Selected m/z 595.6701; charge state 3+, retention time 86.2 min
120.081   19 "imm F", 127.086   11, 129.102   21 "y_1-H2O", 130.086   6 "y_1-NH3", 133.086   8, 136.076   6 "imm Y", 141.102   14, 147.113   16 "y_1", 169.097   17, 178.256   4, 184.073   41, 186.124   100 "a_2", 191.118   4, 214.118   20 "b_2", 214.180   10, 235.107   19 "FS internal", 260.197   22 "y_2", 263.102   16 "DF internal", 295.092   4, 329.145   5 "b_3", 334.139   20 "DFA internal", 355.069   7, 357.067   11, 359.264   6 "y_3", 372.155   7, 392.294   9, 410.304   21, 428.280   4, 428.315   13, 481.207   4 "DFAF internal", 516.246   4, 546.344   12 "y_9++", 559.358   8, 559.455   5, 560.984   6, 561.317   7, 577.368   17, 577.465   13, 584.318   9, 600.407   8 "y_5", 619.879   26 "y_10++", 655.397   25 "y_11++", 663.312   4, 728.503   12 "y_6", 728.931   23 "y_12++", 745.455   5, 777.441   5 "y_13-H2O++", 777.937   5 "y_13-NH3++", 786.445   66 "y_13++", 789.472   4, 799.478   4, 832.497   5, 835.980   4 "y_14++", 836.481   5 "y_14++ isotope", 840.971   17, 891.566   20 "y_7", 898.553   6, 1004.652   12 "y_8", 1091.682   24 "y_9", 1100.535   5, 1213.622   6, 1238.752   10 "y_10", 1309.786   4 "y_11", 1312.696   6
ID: NVDFAFSLYKQLVLK
Match confidence: 0.99
Lower-ranked matches: -
Mods: none | Molecular formula: C86H133N19O22 | Precursor error: +0.7 ppm | Explained intensity: 63% | Bond coverage: 13 of 14 | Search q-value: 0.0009 | From protein: Alpha-1-antichymotrypsin (SERPINA3, P01011) | Observed mass: 1783.988 Da | Order not shown by the fragments: Q11-L12

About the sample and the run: Sample organism: Homo sapiens. Data were acquired on peptides that had not been treated with a protease. Acquisition: HCD on Orbitrap Fusion Lumos.